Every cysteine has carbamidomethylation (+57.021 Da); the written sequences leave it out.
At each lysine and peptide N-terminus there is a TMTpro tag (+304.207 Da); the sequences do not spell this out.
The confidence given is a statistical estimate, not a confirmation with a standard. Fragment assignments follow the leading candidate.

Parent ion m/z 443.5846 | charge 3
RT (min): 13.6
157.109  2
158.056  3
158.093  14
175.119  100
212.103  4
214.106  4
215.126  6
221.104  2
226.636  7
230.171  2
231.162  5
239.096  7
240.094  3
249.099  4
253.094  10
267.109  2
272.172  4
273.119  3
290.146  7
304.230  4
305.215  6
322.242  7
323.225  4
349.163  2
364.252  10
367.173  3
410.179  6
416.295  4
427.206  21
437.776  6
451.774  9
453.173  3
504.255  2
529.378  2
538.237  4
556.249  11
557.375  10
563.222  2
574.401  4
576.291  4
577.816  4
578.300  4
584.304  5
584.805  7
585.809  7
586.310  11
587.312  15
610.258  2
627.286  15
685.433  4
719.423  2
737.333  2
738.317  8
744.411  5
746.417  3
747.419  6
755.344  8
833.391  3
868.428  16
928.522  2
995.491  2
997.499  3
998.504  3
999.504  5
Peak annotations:
y1+	175.119
y2+	290.146
y3+	427.206
y3++	214.106
y4+	556.249
y5+	627.286
y6+	755.344
y7+	868.428
b1++	231.162
b2+	574.401
b5++	451.774
b7++	577.816
y1-H2O+	157.109
y1-NH3+	158.093
y2-NH3+	273.119
y3-NH3+	410.179
y4-H2O+	538.237
y5-NH3+	610.258
y6-H2O+	737.333
y6-NH3+	738.317
b2-NH3+	557.375
b3-NH3+	685.433
int(EH-H2O)	249.099
int(HD)	253.094
int(EH)	267.109
int(AEHD)	453.173
intact tag	305.215
Rank 1: RLQAEHDR, probability 99%
Modified residues: only the fixed ones | Backbone bonds with an ion: 7 of 7 | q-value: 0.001

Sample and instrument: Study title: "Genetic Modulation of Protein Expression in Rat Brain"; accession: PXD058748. The sample under study is from Rattus norvegicus. Sample details: material: whole brain. Proteins were subjected to digestion with trypsin. Spectra from Orbitrap Fusion, fragmentation method HCD.